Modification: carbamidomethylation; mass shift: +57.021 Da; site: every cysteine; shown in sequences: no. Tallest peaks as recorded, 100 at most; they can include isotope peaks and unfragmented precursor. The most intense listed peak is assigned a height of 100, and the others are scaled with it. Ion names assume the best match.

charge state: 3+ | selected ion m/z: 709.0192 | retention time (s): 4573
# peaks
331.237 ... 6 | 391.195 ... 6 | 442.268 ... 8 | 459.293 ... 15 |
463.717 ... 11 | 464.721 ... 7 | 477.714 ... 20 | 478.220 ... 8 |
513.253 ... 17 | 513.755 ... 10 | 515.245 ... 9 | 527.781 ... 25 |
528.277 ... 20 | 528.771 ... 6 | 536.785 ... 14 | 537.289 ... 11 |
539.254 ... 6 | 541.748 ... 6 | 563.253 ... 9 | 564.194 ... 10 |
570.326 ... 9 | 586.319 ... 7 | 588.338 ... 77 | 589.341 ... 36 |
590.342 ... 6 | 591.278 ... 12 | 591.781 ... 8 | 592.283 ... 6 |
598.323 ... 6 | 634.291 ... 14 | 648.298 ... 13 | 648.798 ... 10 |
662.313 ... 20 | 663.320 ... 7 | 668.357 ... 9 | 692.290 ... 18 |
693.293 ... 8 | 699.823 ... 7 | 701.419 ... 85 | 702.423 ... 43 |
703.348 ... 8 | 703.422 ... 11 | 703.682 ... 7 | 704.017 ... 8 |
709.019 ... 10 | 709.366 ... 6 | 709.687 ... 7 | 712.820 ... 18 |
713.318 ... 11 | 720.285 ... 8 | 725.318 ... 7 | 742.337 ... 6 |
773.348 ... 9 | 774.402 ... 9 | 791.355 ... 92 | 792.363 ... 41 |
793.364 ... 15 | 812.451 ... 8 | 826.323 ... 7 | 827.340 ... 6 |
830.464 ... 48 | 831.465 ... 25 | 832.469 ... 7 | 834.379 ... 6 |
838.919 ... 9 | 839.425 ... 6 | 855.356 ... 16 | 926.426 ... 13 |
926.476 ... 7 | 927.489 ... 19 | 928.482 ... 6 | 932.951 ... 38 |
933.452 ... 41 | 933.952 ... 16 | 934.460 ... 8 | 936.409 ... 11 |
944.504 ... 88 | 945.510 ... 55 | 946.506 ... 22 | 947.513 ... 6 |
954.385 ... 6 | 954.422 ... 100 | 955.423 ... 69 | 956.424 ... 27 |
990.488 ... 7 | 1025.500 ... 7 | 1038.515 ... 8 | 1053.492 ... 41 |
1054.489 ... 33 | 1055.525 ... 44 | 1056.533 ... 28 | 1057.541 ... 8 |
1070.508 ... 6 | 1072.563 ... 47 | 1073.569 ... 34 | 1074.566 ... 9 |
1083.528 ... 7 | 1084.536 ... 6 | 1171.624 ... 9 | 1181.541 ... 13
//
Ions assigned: 331.237 -> y3 | 391.195 -> internal-YVQ | 442.268 -> y4-NH3 | 459.293 -> y4 | 477.714 -> b8^2 | 478.220 -> b8^2 M+1 | 515.245 -> b5 | 527.781 -> y9-H2O^2 | 536.785 -> y9^2 | 537.289 -> y9^2 M+1 | 539.254 -> internal-FEYV | 570.326 -> y5-H2O | 586.319 -> y10^2 | 588.338 -> y5 | 589.341 -> y5 M+1 | 590.342 -> y5 M+2 | 591.278 -> b10^2 | 591.781 -> b10^2 M+1 | 592.283 -> b10^2 M+2 | 648.298 -> b11^2 | 648.798 -> b11^2 M+1 | 662.313 -> b6 | 663.320 -> b6 M+1 | 701.419 -> y6 | 702.423 -> y6 M+1 | 703.348 -> parent-NH3^3 | 703.422 -> y6 M+2 | 703.682 -> parent-NH3^3 M+1 | 704.017 -> parent-NH3^3 M+2 | 709.019 -> parent^3 | 712.820 -> b12^2 | 713.318 -> b12^2 M+1 | 773.348 -> b7-H2O | 791.355 -> b7 | 792.363 -> b7 M+1 | 793.364 -> b7 M+2 | 812.451 -> y7-H2O | 830.464 -> y7 | 831.465 -> y7 M+1 | 832.469 -> y7 M+2 | 926.426 -> a8 | 936.409 -> b8-H2O | 944.504 -> y8 | 945.510 -> y8 M+1 | 946.506 -> y8 M+2 | 947.513 -> y8 M+3 | 954.422 -> b8 | 955.423 -> b8 M+1 | 956.424 -> b8 M+2 | 1025.500 -> a9 | 1053.492 -> b9 | 1054.489 -> b9 M+1 | 1072.563 -> y9 | 1073.569 -> y9 M+1 | 1074.566 -> y9 M+2 | 1171.624 -> y10 | 1181.541 -> b10
Peptide matches:
#1 VKDGN(+0.98)FEYVQNEIEQLAK (strong)
Elemental formula: C94H145N23O33 | Calculated mass: 2124.0375 Da | Matched intensity: 73% | Bonds covered: 11 of 17 | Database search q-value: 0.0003 | Precursor neutral mass: 2124.036 Da | Residues whose order the peaks leave open: V1-N5, L16-K18

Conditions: Sample from Adineta vaga. Experimental condition: material: whole animal soluble protein extract. Protease used: trypsin. Instrument: timsTOF Pro.